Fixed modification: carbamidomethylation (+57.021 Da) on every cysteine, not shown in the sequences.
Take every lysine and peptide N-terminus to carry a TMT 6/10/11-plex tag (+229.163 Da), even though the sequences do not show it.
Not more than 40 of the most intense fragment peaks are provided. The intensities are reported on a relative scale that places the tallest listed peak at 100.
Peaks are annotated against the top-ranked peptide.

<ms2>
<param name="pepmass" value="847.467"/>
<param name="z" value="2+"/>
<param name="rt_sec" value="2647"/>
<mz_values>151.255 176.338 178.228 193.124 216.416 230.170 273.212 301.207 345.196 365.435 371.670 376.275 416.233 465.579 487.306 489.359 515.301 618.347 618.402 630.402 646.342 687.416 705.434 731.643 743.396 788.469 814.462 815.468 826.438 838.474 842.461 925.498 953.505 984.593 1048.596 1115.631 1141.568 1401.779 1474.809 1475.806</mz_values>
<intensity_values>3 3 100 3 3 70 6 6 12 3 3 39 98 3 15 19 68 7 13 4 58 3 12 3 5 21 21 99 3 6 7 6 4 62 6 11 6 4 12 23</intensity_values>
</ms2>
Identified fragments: [(230.170, "intact tag"), (273.212, "a1+"), (301.207, "b1+"), (376.275, "y1+"), (416.233, "b2+"), (487.306, "a3+"), (489.359, "y2+"), (515.301, "b3+"), (618.347, "a4+"), (618.402, "y3+"), (646.342, "b4+"), (687.416, "y4-H2O+"), (705.434, "y4+"), (743.396, "b5+"), (788.469, "y5-CH4SO+"), (814.462, "a6+"), (815.468, "parent-CH4SO++"), (842.461, "b6+"), (925.498, "b7-CH4SO+"), (984.593, "y7-CH4SO+"), (1048.596, "y7+"), (1115.631, "y8-CH4SO+"), (1141.568, "b9-CH4SO+")]
Potential peptides:
#1 ADVMPVM(ox)SELK (very strong, 99%)
Modified residues: oxidation on M7
Formula: C68[13C]8H130N14[15N]2O22S2
Matched intensity: 77%
Species: Rattus norvegicus
Precursor neutral mass: 1692.919 Da

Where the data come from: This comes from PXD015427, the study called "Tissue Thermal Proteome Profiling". Organism of origin: Rattus norvegicus. The peptides come from proteins digested with trypsin. Instrument: Q Exactive; fragmentation: HCD.